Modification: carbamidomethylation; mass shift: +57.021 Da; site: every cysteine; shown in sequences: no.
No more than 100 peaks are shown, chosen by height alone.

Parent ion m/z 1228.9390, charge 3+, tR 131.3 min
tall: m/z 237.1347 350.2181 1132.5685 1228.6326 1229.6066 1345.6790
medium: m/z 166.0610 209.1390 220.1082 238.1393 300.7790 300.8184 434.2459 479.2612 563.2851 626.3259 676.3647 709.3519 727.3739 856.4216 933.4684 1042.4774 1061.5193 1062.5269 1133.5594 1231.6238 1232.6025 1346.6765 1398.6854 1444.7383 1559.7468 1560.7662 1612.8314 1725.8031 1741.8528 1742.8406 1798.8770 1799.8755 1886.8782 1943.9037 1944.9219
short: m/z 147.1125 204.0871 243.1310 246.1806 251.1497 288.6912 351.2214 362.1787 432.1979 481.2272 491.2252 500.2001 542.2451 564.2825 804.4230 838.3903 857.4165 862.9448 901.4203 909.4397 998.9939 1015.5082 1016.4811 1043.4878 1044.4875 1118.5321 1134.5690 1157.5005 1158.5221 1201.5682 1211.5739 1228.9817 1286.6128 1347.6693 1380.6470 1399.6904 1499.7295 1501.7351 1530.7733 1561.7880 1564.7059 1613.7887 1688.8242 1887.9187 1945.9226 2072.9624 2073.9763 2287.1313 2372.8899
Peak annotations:
| m/z | ion |
|---|---|
| 147.1125 | y1 |
| 246.1806 | y2 |
| 434.2459 | y4 |
| 563.2851 | y5 |
| 676.3647 | y6 |
| 804.4230 | y7 |
| 933.4684 | y8 |
| 1061.5193 | y9 |
| 1132.5685 | y10 |
| 1231.6238 | y11 |
| 1345.6790 | y12 |
| 1444.7383 | y13 |
| 1559.7468 | y14 |
| 1688.8242 | y15 |
| 1886.8782 | y17 |
| 1943.9037 | y18 |
| 2072.9624 | y19 |
| 2287.1313 | y21 |
| 237.1347 | b2 |
| 350.2181 | b3 |
| 479.2612 | b4 |
| 626.3259 | b5 |
| 727.3739 | b6 |
| 856.4216 | b7 |
| 1042.4774 | b9 |
| 1157.5005 | b10 |
| 1398.6854 | b12 |
| 1499.7295 | b13 |
| 1612.8314 | b14 |
| 1741.8528 | b15 |
| 1798.8770 | b16 |
| 998.9939 | b18 2+ |
| 1044.4875 | y9-NH3 |
| 709.3519 | b6-H2O |
| 838.3903 | b7-H2O |
| 209.1390 | a2 |
| 243.1310 | int(IE) |
| 251.1497 | int(HI) |
| 542.2451 | int(PTEDV) |
| 238.1393 | b2 M+1 |
| 351.2214 | b3 M+1 |
| 1043.4878 | b9 M+1 |
| 1062.5269 | y9 M+1 |
| 1346.6765 | y12 M+1 |
| 1347.6693 | y12 M+2 |
| 1399.6904 | b12 M+1 |
| 1799.8755 | b16 M+1 |
| 1944.9219 | y18 M+1 |
| 1945.9226 | y18 M+2 |
| 2073.9763 | y19 M+1 |
Call: VHIEFTEGEDKITLEGPTEDVNVAQEQIEGMVK [99%]
Mods: none
Calculated monoisotopic mass: 3683.7876 Da
Explained intensity: 62%
Bond coverage: 27 of 32
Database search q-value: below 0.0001
Protein: Vigilin (Hdlbp, Q9Z1A6)
Organism: Rattus norvegicus
Neutral mass: 3683.795 Da

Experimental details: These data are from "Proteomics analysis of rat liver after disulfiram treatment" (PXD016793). The sample comes from Rattus norvegicus. The sample: strain: Sprague-Dawley; material: liver; treatment: disulfiram; dose: 100 mg/kg body weight; medium: standard diet; time: 12 weeks. The peptides result from digestion with trypsin. MS/MS on Q Exactive, fragmentation by HCD.